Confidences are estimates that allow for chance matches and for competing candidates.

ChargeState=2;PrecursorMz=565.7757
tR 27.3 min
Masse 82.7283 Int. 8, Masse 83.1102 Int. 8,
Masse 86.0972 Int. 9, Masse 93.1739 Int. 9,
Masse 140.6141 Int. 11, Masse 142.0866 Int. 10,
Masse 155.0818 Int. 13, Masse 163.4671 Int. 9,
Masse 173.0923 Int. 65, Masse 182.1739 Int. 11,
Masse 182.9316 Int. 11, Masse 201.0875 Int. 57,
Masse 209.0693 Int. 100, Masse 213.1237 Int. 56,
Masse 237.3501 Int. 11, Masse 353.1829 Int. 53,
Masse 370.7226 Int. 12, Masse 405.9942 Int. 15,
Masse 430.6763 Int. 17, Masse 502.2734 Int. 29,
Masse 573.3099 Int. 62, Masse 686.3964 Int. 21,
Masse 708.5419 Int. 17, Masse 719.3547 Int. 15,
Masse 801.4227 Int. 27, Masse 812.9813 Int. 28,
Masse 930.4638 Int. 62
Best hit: AEEDLAQQRA 99%
PTMs: none
Monoisotopic mass: 1129.5364 Da
Matched intensity: 45%
Bonds covered: 5 of 9
Source protein: Plectin (PLEC, Q15149)
Location: 2434-2443
Observed mass: 1129.537 Da
Residues whose order the peaks leave open: A1-E2, Q7-A10
Fragment matches: 502.2734 -> y(4), 573.3099 -> y(5), 686.3964 -> y(6), 801.4227 -> y(7), 930.4638 -> y(8), 201.0875 -> b(2), 173.0923 -> a(2), 86.0972 -> imm L/I

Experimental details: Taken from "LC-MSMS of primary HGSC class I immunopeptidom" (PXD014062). Organism(s): Homo sapiens. Recorded for this sample: material: ovarian tumor tissue; clinical group: high-grade serous ovarian carcinoma; extract: MHC class I immunoprecipitated peptides (W6/32). Proteolytic digestion was not part of the sample preparation. MS instrument: Q Exactive HF.